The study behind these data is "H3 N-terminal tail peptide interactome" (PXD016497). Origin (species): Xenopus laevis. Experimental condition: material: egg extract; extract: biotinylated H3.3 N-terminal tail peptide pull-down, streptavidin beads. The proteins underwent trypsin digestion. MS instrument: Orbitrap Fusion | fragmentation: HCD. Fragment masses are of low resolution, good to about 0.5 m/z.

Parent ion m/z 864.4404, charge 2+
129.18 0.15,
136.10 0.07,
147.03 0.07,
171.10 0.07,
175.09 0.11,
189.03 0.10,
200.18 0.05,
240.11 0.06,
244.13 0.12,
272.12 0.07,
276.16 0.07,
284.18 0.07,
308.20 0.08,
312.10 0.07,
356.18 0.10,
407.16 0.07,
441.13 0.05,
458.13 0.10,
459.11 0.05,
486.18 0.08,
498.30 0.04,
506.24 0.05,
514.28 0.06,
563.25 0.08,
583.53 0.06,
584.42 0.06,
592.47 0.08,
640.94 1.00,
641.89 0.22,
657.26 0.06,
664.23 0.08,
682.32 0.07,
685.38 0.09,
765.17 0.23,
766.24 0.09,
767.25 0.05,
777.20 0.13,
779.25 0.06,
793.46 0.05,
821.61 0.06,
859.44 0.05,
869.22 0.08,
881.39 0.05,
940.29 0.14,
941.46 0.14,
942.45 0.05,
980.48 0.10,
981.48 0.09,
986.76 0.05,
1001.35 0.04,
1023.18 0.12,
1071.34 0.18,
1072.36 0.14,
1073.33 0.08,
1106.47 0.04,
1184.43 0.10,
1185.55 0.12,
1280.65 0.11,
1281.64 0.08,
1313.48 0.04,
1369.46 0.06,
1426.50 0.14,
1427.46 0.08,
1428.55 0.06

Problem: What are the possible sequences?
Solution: STIGGQIMYLTGMVEK
Certainty: 99%

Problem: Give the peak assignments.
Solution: 147.03 is y1 +K; 276.16 is y2 +E; 506.24 is y4 +MV; 563.25 is y5 +G; 664.23 is y6 +T; 777.20 is y7 +L; 940.29 is y8 +Y; 1071.34 is y9 +M; 1184.43 is y10 +I; 1369.46 is y12 +GQ; 685.38 is y12^2+; 1426.50 is y13 +G; 189.03 is b2 +ST; 657.26 is b7; 1072.36 is y9 iso1; 1427.46 is y13 iso1

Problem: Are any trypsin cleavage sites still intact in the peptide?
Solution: No missed sites.